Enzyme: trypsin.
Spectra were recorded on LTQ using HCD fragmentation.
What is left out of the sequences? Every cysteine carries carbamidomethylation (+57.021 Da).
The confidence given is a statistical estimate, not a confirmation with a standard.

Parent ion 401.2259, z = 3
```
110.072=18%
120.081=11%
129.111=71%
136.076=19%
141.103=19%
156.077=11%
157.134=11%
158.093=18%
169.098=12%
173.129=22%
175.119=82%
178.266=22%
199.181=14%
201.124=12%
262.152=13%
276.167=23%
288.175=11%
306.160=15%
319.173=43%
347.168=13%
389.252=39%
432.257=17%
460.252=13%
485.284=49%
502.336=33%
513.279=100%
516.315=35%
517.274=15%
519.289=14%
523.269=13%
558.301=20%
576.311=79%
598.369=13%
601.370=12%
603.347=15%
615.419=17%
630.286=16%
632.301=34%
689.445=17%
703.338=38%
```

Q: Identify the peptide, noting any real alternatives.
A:
1) RDGALLGSLSGR [99%]

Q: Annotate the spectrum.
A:
156.077,b3-H2O²⁺
158.093,y1-NH3
175.119,y1
319.173,y3
432.257,y4
485.284,a5
513.279,b5
519.289,y5
558.301,y6-H2O
576.311,y6

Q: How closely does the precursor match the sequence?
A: The calculated value is m/z 401.2264, and the resulting error is -1.3 ppm.

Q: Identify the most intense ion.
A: m/z 513.279 is identified as b5, representing the first 5 residues (RDGAL), charge 1+.

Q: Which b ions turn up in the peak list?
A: b5.

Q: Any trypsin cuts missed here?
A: 1 skipped, after R1.